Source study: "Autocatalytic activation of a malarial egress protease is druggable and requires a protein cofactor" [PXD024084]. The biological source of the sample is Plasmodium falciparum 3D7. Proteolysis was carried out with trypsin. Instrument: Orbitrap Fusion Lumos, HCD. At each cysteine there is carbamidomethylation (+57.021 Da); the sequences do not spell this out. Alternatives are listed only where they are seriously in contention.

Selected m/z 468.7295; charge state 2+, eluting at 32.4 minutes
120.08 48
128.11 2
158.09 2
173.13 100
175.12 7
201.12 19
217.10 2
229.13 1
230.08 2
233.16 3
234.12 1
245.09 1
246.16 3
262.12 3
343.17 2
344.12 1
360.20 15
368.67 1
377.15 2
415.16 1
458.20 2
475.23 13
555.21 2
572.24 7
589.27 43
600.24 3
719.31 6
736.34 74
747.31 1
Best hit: SLFNDNAR
Confidence: 0.99
Modified residues: none
Cleavages seen: 6 of 7
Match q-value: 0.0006
Source protein: Serine-repeat antigen protein 6 (SERA6, Q9TY96)
Position in protein: 217-224
Taxon: Plasmodium falciparum
Peptide ends: one end was not made by the enzyme
Order not shown by the fragments: S1-L2
Assignments: 120.08 -> immonium F, 158.09 -> y1-NH3, 173.13 -> a2, 175.12 -> y1, 201.12 -> b2, 229.13 -> y2-NH3, 230.08 -> int(ND), 234.12 -> int(FN-CO), 246.16 -> y2, 262.12 -> int(FN), 343.17 -> y3-NH3, 344.12 -> int(NDN), 360.20 -> y3, 368.67 -> y6++, 377.15 -> int(FND), 415.16 -> int(NDNA), 458.20 -> y4-NH3, 475.23 -> y4, 572.24 -> y5-NH3, 589.27 -> y5, 719.31 -> y6-NH3, 736.34 -> y6